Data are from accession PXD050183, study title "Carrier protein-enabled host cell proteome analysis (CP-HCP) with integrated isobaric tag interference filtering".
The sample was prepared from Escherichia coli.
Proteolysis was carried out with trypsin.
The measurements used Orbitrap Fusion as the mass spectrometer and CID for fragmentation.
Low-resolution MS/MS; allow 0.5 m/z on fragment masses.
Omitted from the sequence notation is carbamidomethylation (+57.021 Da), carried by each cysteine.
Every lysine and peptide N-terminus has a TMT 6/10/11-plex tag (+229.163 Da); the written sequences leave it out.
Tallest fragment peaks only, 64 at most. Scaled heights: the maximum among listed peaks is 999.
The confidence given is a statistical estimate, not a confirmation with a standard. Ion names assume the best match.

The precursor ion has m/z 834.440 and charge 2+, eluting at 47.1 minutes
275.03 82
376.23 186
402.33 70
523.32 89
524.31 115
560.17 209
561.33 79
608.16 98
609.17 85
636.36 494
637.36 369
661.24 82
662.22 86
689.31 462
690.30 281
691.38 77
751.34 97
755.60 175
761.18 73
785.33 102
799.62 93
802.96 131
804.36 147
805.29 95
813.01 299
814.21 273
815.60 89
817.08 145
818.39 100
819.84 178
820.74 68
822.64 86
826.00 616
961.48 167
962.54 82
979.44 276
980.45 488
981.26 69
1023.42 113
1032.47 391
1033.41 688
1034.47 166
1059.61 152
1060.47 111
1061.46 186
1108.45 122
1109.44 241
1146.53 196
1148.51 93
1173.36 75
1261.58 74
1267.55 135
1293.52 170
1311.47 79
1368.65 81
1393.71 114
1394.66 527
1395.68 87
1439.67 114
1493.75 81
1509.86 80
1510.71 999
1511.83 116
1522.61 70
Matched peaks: 376.23 y(1), 523.32 y(2), 560.17 b(4), 561.33 b(4) iso1, 636.36 y(3), 661.24 a(5), 689.31 b(5), 751.34 y(4), 961.48 y(6)-H2O, 962.54 y(6)-H2O iso1, 979.44 y(6), 1032.47 b(8), 1108.45 y(7)
Matches:
  GGSEEPMDLFK, probability 0.99
PTMs: only the fixed ones | Chemical formula: C68[13C]8H120N14[15N]2O23S | Calculated monoisotopic mass: 1666.8642 Da | Backbone bonds with an ion: 6 of 10 | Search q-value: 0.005 | Species: Escherichia coli | Order not shown by the fragments: G1-E4, P6-M7